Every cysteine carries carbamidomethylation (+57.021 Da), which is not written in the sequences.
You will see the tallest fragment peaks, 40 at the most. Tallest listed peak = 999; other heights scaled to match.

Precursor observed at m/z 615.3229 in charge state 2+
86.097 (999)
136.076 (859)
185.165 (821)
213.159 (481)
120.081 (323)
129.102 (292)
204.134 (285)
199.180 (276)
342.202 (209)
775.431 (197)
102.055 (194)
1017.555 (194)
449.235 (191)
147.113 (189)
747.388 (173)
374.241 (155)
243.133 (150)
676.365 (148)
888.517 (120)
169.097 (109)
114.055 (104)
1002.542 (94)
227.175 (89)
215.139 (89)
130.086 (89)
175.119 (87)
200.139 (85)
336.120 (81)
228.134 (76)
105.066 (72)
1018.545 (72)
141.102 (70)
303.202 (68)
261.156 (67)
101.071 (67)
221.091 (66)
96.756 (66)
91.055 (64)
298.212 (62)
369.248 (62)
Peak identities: imm. L/I = 86.097, imm. E = 102.055, b1 = 114.055, y1-18 = 129.102, y1-17 = 130.086, y1 = 147.113, y2 = 204.134, AVG internal = 228.134, y3 = 303.202, y4 = 374.241
Possible identities:
1. [Acetyl]-AETNDALVAVGK: probable, 90%
Mods: acetylation on the N-terminus | Matched intensity: 31% | Backbone bonds with an ion: 5 of 11 | Source protein: Choline kinase N-terminal domain-containing protein (TRIADDRAFT_51956, B3RLC3) | Position in protein: 2-13 | Measured neutral mass: 1228.631 Da | Order not shown by the fragments: E2-V8
Another precursor seems to contribute: VLELVNISTNK [z=2] - b2 = 213.159, y2 = 261.156, b3 = 342.202, y4 = 449.235, y6 = 676.365, y7 = 775.431, y8 = 888.517, y9 = 1017.555

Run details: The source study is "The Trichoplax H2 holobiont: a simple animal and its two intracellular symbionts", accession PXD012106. The sample comes from Trichoplax sp. H2. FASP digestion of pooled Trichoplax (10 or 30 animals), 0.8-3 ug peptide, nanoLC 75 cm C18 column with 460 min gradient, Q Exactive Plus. Recorded for this sample: material: whole animals. The sample was digested using trypsin. Fragmented using HCD.